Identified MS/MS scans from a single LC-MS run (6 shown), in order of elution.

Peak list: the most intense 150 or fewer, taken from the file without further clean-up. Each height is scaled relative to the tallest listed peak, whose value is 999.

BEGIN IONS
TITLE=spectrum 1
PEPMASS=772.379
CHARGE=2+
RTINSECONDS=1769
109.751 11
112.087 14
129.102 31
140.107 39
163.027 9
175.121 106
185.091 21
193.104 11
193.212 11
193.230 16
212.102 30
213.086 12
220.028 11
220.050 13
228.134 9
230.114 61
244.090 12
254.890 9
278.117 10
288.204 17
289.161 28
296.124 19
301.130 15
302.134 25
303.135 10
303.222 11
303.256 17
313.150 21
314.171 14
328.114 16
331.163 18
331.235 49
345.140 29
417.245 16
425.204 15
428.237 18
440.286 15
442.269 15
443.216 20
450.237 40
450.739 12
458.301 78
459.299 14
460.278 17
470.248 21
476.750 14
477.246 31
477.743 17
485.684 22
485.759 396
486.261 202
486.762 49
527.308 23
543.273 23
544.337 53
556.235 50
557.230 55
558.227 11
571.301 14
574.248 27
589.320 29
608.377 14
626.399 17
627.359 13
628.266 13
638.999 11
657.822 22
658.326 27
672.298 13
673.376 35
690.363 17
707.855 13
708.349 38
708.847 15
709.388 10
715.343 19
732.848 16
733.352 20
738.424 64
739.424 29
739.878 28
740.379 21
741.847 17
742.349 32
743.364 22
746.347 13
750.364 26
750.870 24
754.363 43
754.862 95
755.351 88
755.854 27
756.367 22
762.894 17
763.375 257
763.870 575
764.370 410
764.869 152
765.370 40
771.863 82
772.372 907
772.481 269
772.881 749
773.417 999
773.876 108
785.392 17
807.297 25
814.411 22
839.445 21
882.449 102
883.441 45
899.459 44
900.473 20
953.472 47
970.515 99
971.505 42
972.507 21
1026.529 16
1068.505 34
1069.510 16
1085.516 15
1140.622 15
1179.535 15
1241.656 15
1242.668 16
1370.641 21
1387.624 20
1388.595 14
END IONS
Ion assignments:
* 175.121 = y1 +R
* 289.161 = y2 +N
* 544.337 = y4 +VR
* 673.376 = y5 +E
* 899.459 = y7 +PE
* 450.237 = y7^2
* 970.515 = y8 +A
* 485.759 = y8^2
* 1085.516 = y9 +D
* 543.273 = y9^2
* 657.822 = y11^2 +TQ
* 708.349 = y12^2 +T
* 230.114 = b2 +QT
* 331.163 = b3 +T
* 574.248 = b5 +QD
* 742.349 = b7 +AP
* 428.237 = y3-17
* 527.308 = y4-17
* 785.392 = y6-17
* 882.449 = y7-17
* 953.472 = y8-17
* 476.750 = y8-18^2
* 477.246 = y8-17^2
* 1068.505 = y9-17
* 212.102 = b2-18
* 213.086 = b2-17
* 313.150 = b3-18
* 556.235 = b5-18
* 557.230 = b5-17
* 628.266 = b6-17
* 763.375 = parent-18^2
* 763.870 = parent-17^2
* 345.140 = TQD internal
* 112.087 = Imm-R-17
* 450.739 = y7^2 M+1
* 477.743 = y8-17^2 M+1
* 486.261 = y8^2 M+1
* 486.762 = y8^2 M+2
* 658.326 = y11^2 M+1
* 708.847 = y12^2 M+1
* 764.370 = parent-17^2 M+1
* 764.869 = parent-17^2 M+2
* 765.370 = parent-17^2 M+3
* 1069.510 = y9-17 M+1
Suggested sequence: QTTQDAPEEVRNR (prob. 0.99)
Modifications: none
Cleavages seen: 11 of 12
Neutral mass: 1542.743 Da

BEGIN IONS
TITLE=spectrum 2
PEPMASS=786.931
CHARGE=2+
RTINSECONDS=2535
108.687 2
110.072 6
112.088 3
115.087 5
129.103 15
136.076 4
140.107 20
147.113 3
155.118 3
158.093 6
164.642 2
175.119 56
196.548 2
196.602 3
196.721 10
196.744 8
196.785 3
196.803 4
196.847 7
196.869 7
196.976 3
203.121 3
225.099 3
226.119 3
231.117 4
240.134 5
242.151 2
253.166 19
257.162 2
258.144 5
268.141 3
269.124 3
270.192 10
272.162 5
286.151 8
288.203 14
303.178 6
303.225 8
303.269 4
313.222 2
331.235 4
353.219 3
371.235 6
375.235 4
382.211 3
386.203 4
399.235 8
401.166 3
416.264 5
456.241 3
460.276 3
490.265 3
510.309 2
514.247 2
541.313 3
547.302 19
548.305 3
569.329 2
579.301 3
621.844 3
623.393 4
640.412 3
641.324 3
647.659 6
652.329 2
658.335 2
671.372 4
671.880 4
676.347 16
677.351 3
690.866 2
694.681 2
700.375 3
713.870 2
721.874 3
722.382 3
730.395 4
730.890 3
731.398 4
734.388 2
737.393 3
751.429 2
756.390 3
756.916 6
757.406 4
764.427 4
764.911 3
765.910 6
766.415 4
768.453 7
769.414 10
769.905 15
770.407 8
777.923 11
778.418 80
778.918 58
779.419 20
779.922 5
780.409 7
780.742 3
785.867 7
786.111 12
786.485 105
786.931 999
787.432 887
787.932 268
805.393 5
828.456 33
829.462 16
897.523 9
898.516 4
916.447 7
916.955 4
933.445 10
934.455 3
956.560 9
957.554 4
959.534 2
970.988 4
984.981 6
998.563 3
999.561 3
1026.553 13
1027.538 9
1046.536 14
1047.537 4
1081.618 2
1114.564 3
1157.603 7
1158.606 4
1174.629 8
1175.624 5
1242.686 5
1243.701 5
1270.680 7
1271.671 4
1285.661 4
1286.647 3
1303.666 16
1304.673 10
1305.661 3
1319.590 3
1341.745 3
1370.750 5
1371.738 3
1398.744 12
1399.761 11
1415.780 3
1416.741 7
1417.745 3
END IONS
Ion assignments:
* 175.119 = y1 +R
* 303.178 = y2 +Q
* 416.264 = y3 +L
* 547.302 = y4 +M
* 676.347 = y5 +E
* 805.393 = y6 +E
* 933.445 = y7 +Q
* 1046.536 = y8 +L
* 1174.629 = y9 +K
* 1303.666 = y10 +E
* 652.329 = y10^2
* 730.395 = y11^2 +R
* 270.192 = b2 +LR
* 399.235 = b3 +E
* 640.412 = b5 +KL
* 897.523 = b7 +QE
* 1026.553 = b8 +E
* 1157.603 = b9 +M
* 579.301 = b9^2
* 1270.680 = b10 +L
* 1398.744 = b11 +Q
* 158.093 = y1-17
* 286.151 = y2-17
* 658.335 = y5-18
* 1285.661 = y10-18
* 1286.647 = y10-17
* 721.874 = y11-17^2
* 253.166 = b2-17
* 382.211 = b3-17
* 510.309 = b4-17
* 623.393 = b5-17
* 690.866 = b11-18^2
* 371.235 = a3
* 998.563 = a8
* 1242.686 = a10
* 1370.750 = a11
* 777.923 = parent-18^2
* 778.418 = parent-17^2
* 786.931 = parent^2
* 240.134 = EK-18 internal
* 242.151 = LQ internal
* 258.144 = EK internal
* 112.088 = Imm-R-17
* 548.305 = y4 M+1
* 677.351 = y5 M+1
* 722.382 = y11-17^2 M+1
* 778.918 = parent-17^2 M+1
* 779.419 = parent-17^2 M+2
* 779.922 = parent-17^2 M+3
* 787.432 = parent^2 M+1
* 787.932 = parent^2 M+2
* 934.455 = y7 M+1
* 999.561 = a8 M+1
* 1047.537 = y8 M+1
* 1158.606 = b9 M+1
* 1175.624 = y9 M+1
* 1304.673 = y10 M+1
Suggested sequence: LREKLQEEMLQR (prob. 0.99)
Modifications: none
Cleavages seen: 11 of 11
Neutral mass: 1571.847 Da

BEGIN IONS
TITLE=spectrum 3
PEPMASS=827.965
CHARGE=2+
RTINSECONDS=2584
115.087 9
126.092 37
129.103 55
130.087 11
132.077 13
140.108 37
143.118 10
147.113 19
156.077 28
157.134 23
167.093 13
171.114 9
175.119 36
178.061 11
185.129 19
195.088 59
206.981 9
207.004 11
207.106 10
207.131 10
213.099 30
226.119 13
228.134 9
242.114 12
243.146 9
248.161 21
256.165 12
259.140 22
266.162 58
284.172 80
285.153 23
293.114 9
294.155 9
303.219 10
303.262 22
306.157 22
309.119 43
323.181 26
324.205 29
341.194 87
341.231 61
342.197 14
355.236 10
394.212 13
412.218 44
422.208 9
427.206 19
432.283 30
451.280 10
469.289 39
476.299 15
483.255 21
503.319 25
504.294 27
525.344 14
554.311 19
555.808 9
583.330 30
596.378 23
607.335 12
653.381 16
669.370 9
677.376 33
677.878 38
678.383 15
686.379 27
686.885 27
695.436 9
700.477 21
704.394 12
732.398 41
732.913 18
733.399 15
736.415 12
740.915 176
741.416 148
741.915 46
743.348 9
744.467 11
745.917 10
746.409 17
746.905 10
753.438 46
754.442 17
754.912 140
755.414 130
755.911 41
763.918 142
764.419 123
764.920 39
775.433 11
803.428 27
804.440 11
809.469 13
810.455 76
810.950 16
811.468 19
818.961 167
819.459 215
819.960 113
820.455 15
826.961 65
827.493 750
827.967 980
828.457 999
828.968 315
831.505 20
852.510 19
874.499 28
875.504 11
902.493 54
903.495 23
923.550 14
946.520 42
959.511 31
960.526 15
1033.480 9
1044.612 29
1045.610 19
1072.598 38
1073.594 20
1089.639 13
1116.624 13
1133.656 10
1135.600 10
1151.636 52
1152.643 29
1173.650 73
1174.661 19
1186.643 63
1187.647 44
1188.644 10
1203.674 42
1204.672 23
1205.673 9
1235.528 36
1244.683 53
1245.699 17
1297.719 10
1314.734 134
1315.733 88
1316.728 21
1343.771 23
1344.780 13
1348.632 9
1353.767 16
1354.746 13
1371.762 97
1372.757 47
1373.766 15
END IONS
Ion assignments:
* 147.113 = y1 +K
* 284.172 = y2 +H
* 341.194 = y3 +G
* 469.289 = y4 +K
* 583.330 = y5 +N
* 753.438 = y7 +GL
* 852.510 = y8 +V
* 923.550 = y9 +A
* 1151.636 = y11 +PM
* 185.129 = b2 +AL
* 341.231 = b3 +R
* 504.294 = b4 +Y
* 803.428 = b7 +PMA
* 902.493 = b8 +V
* 959.511 = b9 +G
* 1072.598 = b10 +L
* 1186.643 = b11 +N
* 1314.734 = b12 +K
* 1371.762 = b13 +G
* 686.379 = b13^2
* 754.912 = b14^2 +H
* 129.103 = y1-18
* 130.087 = y1-17
* 266.162 = y2-18
* 323.181 = y3-18
* 451.280 = y4-18
* 736.415 = y7-17
* 324.205 = b3-17
* 1297.719 = b12-17
* 1354.746 = b13-17
* 677.376 = b13-18^2
* 677.878 = b13-17^2
* 745.917 = b14-18^2
* 746.409 = b14-17^2
* 157.134 = a2
* 476.299 = a4
* 775.433 = a7
* 874.499 = a8
* 1044.612 = a10
* 1343.771 = a13
* 818.961 = parent-18^2
* 819.459 = parent-17^2
* 827.967 = parent^2
* 143.118 = AV-28 internal
* 167.093 = GH-28 internal
* 171.114 = AV internal
* 195.088 = GH internal
* 228.134 = LN internal
* 243.146 = NK internal
* 342.197 = y3 M+1
* 678.383 = b13-17^2 M+1
* 686.885 = b13^2 M+1
* 746.905 = b14-17^2 M+1
* 754.442 = y7 M+1
* 755.414 = b14^2 M+1
* 755.911 = b14^2 M+2
* 819.960 = parent-17^2 M+1
* 820.455 = parent-17^2 M+2
* 875.504 = a8 M+1
* 903.495 = b8 M+1
* 1045.610 = a10 M+1
* 1073.594 = b10 M+1
* 1152.643 = y11 M+1
* 1187.647 = b11 M+1
* 1188.644 = b11 M+2
* 1315.733 = b12 M+1
* 1316.728 = b12 M+2
* 1344.780 = a13 M+1
* 1372.757 = b13 M+1
* 1373.766 = b13 M+2
Suggested sequence: ALRYPMAVGLNKGHK (prob. 0.99)
Modifications: none
Cleavages seen: 12 of 14
Neutral mass: 1653.915 Da

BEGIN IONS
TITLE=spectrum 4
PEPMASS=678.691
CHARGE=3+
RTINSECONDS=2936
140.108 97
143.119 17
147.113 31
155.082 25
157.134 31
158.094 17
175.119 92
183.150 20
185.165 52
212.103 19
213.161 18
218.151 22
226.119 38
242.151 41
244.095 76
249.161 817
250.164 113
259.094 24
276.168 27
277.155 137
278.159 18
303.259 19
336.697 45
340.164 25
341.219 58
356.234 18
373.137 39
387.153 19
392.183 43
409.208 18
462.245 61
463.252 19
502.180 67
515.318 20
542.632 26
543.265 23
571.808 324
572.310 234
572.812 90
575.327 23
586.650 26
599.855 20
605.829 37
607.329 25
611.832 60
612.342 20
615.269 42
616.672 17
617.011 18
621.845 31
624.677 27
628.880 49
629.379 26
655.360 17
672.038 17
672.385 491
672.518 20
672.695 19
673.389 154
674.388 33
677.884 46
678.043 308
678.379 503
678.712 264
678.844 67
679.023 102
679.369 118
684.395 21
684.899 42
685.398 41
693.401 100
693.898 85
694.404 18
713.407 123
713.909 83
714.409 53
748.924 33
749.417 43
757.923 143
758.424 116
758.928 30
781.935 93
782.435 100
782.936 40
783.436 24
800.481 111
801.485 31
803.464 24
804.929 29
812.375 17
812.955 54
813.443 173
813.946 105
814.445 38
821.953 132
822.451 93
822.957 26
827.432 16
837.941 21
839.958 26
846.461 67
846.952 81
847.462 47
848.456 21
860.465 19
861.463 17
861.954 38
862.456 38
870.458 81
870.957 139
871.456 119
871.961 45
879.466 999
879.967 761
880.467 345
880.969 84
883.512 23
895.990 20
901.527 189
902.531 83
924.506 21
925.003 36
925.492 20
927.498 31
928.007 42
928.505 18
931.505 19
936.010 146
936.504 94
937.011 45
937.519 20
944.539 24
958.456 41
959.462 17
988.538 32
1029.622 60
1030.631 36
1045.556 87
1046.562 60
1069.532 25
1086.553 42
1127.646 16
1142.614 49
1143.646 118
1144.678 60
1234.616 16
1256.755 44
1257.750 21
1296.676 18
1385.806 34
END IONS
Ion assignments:
* 175.119 = y1 +R
* 276.168 = y2 +T
* 462.245 = y3 +W
* 575.327 = y4 +I
* 672.385 = y5 +P
* 336.697 = y5^2
* 800.481 = y6 +K
* 901.527 = y7 +T
* 1029.622 = y8 +K
* 515.318 = y8^2
* 1256.755 = y10 +LN
* 628.880 = y10^2
* 1385.806 = y11 +E
* 693.401 = y11^2
* 757.923 = y12^2 +E
* 821.953 = y13^2 +Q
* 879.466 = y14^2 +D
* 586.650 = y14^3
* 936.010 = y15^2 +I
* 277.155 = b2 +YI
* 392.183 = b3 +D
* 158.094 = y1-17
* 655.360 = y5-17
* 883.512 = y7-18
* 684.395 = y11-18^2
* 748.924 = y12-18^2
* 749.417 = y12-17^2
* 812.955 = y13-18^2
* 813.443 = y13-17^2
* 870.458 = y14-18^2
* 927.498 = y15-17^2
* 870.957 = b14-18^2
* 249.161 = a2
* 672.695 = parent-18^3
* 244.095 = DQ internal
* 259.094 = EE internal
* 373.137 = DQE internal
* 387.153 = QEE internal
* 502.180 = DQEE internal
* 250.164 = a2 M+1
* 278.159 = b2 M+1
* 463.252 = y3 M+1
* 629.379 = y10^2 M+1
* 673.389 = y5 M+1
* 674.388 = y5 M+2
* 693.898 = y11^2 M+1
* 694.404 = y11^2 M+2
* 758.424 = y12^2 M+1
* 758.928 = y12^2 M+2
* 801.485 = y6 M+1
* 813.946 = y13-17^2 M+1
* 814.445 = y13-17^2 M+2
* 822.451 = y13^2 M+1
* 822.957 = y13^2 M+2
* 871.456 = b14-18^2 M+1
* 871.961 = b14-18^2 M+2
* 879.967 = y14^2 M+1
* 880.467 = y14^2 M+2
* 880.969 = y14^2 M+3
* 902.531 = y7 M+1
* 928.007 = y15-17^2 M+1
* 928.505 = y15-17^2 M+2
* 936.504 = y15^2 M+1
* 937.011 = y15^2 M+2
* 937.519 = y15^2 M+3
* 1030.631 = y8 M+1
* 1257.750 = y10 M+1
Suggested sequence: YIDQEELNKTKPIWTR (prob. 0.99)
Modifications: none
Cleavages seen: 14 of 15
Neutral mass: 2033.051 Da

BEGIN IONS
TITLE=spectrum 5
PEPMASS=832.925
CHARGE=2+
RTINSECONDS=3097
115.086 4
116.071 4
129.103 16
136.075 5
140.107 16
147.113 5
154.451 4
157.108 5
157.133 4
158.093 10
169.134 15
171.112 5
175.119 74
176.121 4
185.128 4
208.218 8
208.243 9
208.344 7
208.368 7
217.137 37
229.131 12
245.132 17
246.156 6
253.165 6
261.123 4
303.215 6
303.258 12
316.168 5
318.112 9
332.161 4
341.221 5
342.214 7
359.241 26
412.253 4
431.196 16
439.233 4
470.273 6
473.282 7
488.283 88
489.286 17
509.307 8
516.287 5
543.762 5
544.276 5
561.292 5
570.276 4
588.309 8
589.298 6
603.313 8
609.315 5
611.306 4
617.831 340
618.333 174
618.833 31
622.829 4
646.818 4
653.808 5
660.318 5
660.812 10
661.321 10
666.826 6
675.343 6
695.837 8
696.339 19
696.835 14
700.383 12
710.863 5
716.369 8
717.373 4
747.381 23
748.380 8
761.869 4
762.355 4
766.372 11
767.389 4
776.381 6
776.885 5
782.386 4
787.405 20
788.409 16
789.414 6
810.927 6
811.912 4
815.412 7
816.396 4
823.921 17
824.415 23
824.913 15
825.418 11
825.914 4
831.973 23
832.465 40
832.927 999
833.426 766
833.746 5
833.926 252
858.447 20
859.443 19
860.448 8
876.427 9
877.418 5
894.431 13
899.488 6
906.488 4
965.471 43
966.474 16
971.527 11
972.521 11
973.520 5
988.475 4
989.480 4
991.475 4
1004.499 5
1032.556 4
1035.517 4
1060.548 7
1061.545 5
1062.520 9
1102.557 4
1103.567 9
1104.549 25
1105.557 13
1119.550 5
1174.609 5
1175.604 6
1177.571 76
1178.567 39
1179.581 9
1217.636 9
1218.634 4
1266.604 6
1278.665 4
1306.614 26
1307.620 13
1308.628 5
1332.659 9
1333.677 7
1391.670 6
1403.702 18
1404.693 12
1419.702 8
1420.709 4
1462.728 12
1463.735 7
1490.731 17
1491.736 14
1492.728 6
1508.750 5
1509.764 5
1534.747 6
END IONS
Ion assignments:
* 175.119 = y1 +R
* 246.156 = y2 +A
* 359.241 = y3 +L
* 488.283 = y4 +E
* 603.313 = y5 +D
* 766.372 = y6 +Y
* 894.431 = y7 +Q
* 965.471 = y8 +A
* 561.292 = y9^2 +R
* 617.831 = y10^2 +I
* 675.343 = y11^2 +D
* 710.863 = y12^2 +A
* 776.381 = y13^2 +M
* 245.132 = b2 +IM
* 316.168 = b3 +A
* 431.196 = b4 +D
* 544.276 = b5 +I
* 700.383 = b6 +R
* 899.488 = b8 +AQ
* 1177.571 = b10 +YD
* 1306.614 = b11 +E
* 653.808 = b11^2
* 1419.702 = b12 +L
* 1490.731 = b13 +A
* 157.108 = y1-18
* 158.093 = y1-17
* 229.131 = y2-17
* 342.214 = y3-17
* 470.273 = y4-18
* 876.427 = y7-18
* 877.418 = y7-17
* 1103.567 = y9-18
* 1104.549 = y9-17
* 1217.636 = y10-17
* 609.315 = y10-17^2
* 1332.659 = y11-17
* 666.826 = y11-17^2
* 1403.702 = y12-17
* 1534.747 = y13-17
* 767.389 = y13-18^2
* 217.137 = a2
* 516.287 = a5
* 1462.728 = a13
* 823.921 = parent-18^2
* 824.415 = parent-17^2
* 832.927 = parent^2
* 157.133 = LA-28 internal
* 185.128 = LA internal
* 318.112 = MAD internal
* 136.075 = Imm-Y
* 176.121 = y1 M+1
* 489.286 = y4 M+1
* 618.333 = y10^2 M+1
* 618.833 = y10^2 M+2
* 776.885 = y13^2 M+1
* 824.913 = parent-17^2 M+1
* 825.418 = parent-17^2 M+2
* 825.914 = parent-17^2 M+3
* 833.426 = parent^2 M+1
* 833.926 = parent^2 M+2
* 966.474 = y8 M+1
* 1105.557 = y9-17 M+1
* 1178.567 = b10 M+1
* 1218.634 = y10-17 M+1
* 1307.620 = b11 M+1
* 1308.628 = b11 M+2
* 1404.693 = y12-17 M+1
* 1420.709 = b12 M+1
* 1463.735 = a13 M+1
* 1491.736 = b13 M+1
* 1492.728 = b13 M+2
Suggested sequence: IMADIRAQYDELAR (prob. 0.99)
Modifications: none
Cleavages seen: 13 of 13
Neutral mass: 1663.835 Da

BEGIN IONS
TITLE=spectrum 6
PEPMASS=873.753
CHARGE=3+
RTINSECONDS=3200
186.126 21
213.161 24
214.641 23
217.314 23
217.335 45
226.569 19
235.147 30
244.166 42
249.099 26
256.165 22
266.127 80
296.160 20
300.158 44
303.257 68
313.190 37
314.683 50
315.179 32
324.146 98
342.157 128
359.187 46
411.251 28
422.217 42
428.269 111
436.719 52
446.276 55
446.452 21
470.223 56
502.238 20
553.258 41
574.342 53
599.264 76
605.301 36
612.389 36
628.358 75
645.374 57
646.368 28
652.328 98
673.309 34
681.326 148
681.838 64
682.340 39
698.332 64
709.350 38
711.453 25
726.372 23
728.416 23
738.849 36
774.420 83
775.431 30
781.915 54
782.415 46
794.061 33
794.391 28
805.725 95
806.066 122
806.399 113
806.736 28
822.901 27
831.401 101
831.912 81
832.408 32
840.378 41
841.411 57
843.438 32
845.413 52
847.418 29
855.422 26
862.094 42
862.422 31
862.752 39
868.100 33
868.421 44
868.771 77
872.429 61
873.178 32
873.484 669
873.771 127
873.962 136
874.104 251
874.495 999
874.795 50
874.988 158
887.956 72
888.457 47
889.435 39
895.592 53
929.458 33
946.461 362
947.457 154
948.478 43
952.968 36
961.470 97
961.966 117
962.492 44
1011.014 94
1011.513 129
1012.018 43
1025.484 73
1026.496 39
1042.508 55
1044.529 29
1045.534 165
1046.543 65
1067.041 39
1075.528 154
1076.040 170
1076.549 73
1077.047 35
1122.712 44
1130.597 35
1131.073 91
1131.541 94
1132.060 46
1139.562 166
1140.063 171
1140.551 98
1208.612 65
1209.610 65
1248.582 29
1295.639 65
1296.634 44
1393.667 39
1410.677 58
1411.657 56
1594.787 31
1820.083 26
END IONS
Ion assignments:
* 428.269 = y3 +PRR
* 214.641 = y3^2
* 628.358 = y5 +AE
* 314.683 = y5^2
* 436.719 = y7^2 +ED
* 1248.582 = y11
* 681.326 = y12^2 +L
* 738.849 = y13^2 +D
* 831.401 = y15^2 +GK
* 887.956 = y16^2 +L
* 961.470 = y17^2 +F
* 1011.014 = y18^2 +V
* 1075.528 = y19^2 +E
* 1139.562 = y20^2 +Q
* 342.157 = b3 +GFH
* 470.223 = b4 +Q
* 599.264 = b5 +E
* 698.332 = b6 +V
* 845.413 = b7 +F
* 411.251 = y3-17
* 726.372 = y6-17
* 822.901 = y15-17^2
* 952.968 = y17-17^2
* 1067.041 = y19-17^2
* 1131.073 = y20-17^2
* 324.146 = b3-18
* 868.100 = parent-17^3
* 446.276 = FLGK internal
* 888.457 = y16^2 M+1
* 961.966 = y17^2 M+1
* 1011.513 = y18^2 M+1
* 1012.018 = y18^2 M+2
* 1140.063 = y20^2 M+1
Suggested sequence: GFHQEVFLGKDLGGFDEDAEPRR (prob. 0.90)
Modifications: none
Cleavages seen: 12 of 22
Neutral mass: 2618.237 Da

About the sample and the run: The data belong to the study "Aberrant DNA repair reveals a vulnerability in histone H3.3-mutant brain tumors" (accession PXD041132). The biological material was derived from Homo sapiens. Experimental condition: strain: U2OS; material: cells (histone gel bands from total extract). The proteins were cleaved with trypsin. Instrument: Q Exactive HF; fragmentation: HCD.